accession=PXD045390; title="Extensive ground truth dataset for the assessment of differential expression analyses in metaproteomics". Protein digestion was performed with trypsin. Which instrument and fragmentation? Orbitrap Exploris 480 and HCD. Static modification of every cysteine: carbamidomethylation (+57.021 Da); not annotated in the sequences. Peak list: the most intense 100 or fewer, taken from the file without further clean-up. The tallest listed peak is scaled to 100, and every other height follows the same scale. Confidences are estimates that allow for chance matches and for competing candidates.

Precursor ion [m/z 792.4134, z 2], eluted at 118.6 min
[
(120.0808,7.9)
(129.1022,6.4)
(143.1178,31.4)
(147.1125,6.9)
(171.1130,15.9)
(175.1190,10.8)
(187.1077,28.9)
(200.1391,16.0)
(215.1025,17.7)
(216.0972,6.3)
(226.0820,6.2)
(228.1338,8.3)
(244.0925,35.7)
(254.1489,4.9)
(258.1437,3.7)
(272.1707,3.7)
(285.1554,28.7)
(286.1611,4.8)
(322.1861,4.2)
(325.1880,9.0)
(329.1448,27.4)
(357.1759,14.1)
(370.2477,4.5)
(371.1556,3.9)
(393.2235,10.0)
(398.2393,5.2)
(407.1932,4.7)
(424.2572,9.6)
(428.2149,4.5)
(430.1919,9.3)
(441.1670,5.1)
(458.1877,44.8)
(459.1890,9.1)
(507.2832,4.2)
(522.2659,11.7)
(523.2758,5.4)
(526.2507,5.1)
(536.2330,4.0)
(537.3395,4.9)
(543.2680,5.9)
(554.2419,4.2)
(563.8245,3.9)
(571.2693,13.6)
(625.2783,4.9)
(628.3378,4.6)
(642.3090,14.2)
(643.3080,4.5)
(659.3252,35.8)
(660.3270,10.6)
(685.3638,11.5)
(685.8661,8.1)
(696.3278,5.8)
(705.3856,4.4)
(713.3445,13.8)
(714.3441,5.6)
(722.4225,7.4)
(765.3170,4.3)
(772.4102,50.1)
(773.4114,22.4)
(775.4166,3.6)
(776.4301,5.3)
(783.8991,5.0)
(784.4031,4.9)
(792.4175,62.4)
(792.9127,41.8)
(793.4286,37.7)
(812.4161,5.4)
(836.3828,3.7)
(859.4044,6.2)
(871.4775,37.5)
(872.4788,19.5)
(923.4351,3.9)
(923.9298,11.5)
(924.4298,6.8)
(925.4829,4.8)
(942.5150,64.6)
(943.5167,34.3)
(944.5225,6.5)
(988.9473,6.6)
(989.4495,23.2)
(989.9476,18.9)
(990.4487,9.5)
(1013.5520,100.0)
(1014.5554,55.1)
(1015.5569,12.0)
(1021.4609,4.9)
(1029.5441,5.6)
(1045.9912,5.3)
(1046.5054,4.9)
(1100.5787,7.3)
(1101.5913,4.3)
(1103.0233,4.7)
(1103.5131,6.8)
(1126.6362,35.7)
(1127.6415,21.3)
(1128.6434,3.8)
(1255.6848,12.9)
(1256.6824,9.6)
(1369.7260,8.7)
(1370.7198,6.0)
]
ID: DVNELAAVIHEAFR [99%]
Modified residues: none | Theoretical neutral mass: 1582.8104 Da | Bonds covered: 12 of 13 | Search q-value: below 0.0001 | Neutral mass: 1582.812 Da
Marked peaks: y9 (1013.5520), y8 (942.5150), y9 M+1 (1014.5554), y6 (772.4102), b4 (458.1877), y7 (871.4775), y5 (659.3252), y10 (1126.6362), int(NE) (244.0925), y8 M+1 (943.5167), int(AV-CO) (143.1178), a2 (187.1077), b3 (329.1448), y6 M+1 (773.4114), y10 M+1 (1127.6415), y7 M+1 (872.4788), b2 (215.1025), int(AV) (171.1130), b6 (642.3090), int(NEL) (357.1759), b7 (713.3445), b5 (571.2693), y11 (1255.6848), y9 M+2 (1015.5569), y4 (522.2659), y12++ (685.3638), y1 (175.1190), y5 M+1 (660.3270), y3 (393.2235), y11 M+1 (1256.6824), a4 (430.1919), b4 M+1 (459.1890), y12 (1369.7260), y12++ M+1 (685.8661), imm(F) (120.0808), y8 M+2 (944.5225), int(NE-CO) (216.0972), int(NE-H2O) (226.0820), y12 M+1 (1370.7198), b7 M+1 (714.3441), b8 (812.4161), prec-NH3++ (783.8991), b6-NH3 (625.2783), prec-NH3++ M+1 (784.4031), y11++ (628.3378), int(NELA) (428.2149), b6 M+1 (643.3080), y9++ (507.2832), b5-NH3 (554.2419), y2 (322.1861), y10++ (563.8245), y10 M+2 (1128.6434)